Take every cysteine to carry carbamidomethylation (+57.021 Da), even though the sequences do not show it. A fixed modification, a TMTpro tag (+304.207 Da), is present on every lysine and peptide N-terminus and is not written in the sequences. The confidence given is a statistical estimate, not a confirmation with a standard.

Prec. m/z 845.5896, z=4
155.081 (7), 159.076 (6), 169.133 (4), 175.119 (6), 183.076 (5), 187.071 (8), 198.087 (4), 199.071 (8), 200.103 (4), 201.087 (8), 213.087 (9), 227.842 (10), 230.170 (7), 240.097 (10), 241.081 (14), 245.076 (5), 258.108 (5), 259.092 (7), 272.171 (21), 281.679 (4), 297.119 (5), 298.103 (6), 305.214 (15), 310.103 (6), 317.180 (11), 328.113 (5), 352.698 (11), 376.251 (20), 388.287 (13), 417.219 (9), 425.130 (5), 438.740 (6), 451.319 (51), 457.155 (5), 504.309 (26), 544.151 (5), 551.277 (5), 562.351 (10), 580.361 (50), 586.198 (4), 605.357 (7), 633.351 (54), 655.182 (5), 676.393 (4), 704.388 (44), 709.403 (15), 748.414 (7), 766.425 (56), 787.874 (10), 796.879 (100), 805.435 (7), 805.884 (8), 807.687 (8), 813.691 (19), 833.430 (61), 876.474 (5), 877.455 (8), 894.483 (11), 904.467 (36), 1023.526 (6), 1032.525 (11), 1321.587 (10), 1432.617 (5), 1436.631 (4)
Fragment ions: {"y1 +K": 451.319, "y2 +E": 580.361, "y3 +E": 709.403, "y4 +G": 766.425, "y5 +Q": 894.483, "y6 +E": 1023.526, "b1 +A": 376.251, "b2 +Q": 504.309, "b3 +E": 633.351, "b4 +A": 704.388, "b5 +E": 833.430, "b6 +A": 904.467, "b7 +Q": 1032.525, "y2-H2O": 562.351, "y2-H2O²⁺": 281.679, "y4-H2O": 748.414, "y5-H2O": 876.474, "y5-NH3": 877.455, "y5-H2O²⁺": 438.740, "a3": 605.357, "a4": 676.393, "a5": 805.435, "int. GE-CO": 159.076, "int. EA-H2O": 183.076, "int. GE": 187.071, "int. AQ": 200.103, "int. EA": 201.087, "int. QE-H2O": 240.097, "int. EE-H2O": 241.081, "int. ED": 245.076, "int. QE": 258.108, "int. EE": 259.092, "tag ion": 305.214}
Likeliest peptide: AQEAEAQS(+79.97)EDDDEDT(+79.97)EEEQGEEK (0.99)
Error: -0.8 ppm
Share of listed intensity explained: 64%
Backbone bonds with an ion: 13 of 22
Protein match: Nucleolar MIF4G domain-containing protein 1 (NOM1, Q5C9Z4)

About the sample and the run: Sample from Homo sapiens. Sample conditions: method: TMTpro 18-plex, Orbitrap HCD MS2. enzyme=trypsin. Frag. method: HCD.